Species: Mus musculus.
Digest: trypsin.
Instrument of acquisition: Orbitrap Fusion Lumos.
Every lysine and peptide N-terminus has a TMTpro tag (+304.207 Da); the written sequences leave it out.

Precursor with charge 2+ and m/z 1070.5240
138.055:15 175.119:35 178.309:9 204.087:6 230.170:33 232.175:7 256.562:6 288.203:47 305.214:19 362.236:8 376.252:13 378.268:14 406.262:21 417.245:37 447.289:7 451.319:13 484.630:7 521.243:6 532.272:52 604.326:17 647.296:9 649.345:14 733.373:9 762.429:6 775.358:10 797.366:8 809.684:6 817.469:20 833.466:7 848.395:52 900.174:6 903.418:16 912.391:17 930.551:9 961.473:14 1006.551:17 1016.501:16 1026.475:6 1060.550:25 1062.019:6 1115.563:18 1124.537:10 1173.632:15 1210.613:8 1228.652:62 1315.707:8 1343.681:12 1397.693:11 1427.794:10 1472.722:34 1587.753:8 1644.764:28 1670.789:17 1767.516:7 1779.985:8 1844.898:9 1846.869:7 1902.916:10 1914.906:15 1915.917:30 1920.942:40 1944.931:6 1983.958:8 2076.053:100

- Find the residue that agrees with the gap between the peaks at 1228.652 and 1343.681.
  gap=115.029; residue=aspartate (D); residue mass=115.027

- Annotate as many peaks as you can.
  [(175.119, "y1 +R"), (288.203, "y2 +I"), (417.245, "y3 +E"), (532.272, "y4 +D"), (647.296, "y5 +D"), (775.358, "y6 +Q"), (903.418, "y7 +Q"), (1016.501, "y8 +I"), (1115.563, "y9 +V"), (1228.652, "y10 +I"), (1343.681, "y11 +D"), (1472.722, "y12 +E"), (1587.753, "y13 +D"), (406.262, "b1 +T"), (797.366, "b4 +M(+15.99)DE"), (912.391, "b5 +D"), (1124.537, "b7 +IV"), (1670.789, "y14-CH4SO"), (604.326, "b3-CH4SO"), (733.373, "b4-CH4SO"), (848.395, "b5-CH4SO"), (961.473, "b6-CH4SO"), (1060.550, "b7-CH4SO"), (1173.632, "b8-CH4SO"), (378.268, "a1"), (1062.019, "precursor-NH3(2+)"), (305.214, "cleaved tag")]

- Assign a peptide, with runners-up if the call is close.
  TM(+15.99)DEDIVIQQDDEIR [confident]

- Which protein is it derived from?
  DNA-directed RNA polymerase II subunit RPB7 (Polr2g, P62488), residues 130 to 144.